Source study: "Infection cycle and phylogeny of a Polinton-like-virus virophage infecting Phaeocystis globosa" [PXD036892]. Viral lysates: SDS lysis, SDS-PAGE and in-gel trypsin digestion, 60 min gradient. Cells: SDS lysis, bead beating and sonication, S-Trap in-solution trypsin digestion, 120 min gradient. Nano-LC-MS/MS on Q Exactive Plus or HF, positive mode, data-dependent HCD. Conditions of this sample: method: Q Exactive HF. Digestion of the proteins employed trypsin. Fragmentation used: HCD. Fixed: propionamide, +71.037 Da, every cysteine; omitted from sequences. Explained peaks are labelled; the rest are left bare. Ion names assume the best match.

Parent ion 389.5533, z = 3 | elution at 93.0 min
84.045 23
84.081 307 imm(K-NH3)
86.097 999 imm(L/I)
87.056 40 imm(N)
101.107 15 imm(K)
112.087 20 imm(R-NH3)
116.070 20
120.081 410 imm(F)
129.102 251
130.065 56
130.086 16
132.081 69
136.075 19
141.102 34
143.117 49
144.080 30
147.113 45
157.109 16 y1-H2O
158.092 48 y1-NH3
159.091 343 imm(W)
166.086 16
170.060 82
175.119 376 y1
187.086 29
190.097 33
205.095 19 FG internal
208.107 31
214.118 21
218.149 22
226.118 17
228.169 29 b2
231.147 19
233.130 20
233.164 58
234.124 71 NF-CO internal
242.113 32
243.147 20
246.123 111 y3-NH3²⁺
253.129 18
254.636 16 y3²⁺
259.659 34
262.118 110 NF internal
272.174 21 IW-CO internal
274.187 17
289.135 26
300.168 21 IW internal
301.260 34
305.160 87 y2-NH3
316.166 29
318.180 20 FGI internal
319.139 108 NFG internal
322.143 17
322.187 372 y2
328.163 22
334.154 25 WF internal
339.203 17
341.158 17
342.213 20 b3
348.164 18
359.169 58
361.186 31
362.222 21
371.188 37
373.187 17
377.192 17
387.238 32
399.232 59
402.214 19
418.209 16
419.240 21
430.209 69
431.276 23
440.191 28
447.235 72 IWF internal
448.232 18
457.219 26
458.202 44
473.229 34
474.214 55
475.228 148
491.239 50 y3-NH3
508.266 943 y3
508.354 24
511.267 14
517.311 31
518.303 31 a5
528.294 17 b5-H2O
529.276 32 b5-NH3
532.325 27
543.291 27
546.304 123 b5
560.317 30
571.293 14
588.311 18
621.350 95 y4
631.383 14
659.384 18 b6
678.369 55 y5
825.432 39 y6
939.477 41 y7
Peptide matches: {"VKNFGIWFR": "firm"}
Mods: none
Theoretical neutral mass: 1165.6396 Da
Mass error: -1.4 ppm
Protein match: Large ribosomal subunit protein eL20 domain-containing protein (PANT1444_LOCUS13721, A0A7S0HMV8)
Measured neutral mass: 1165.638 Da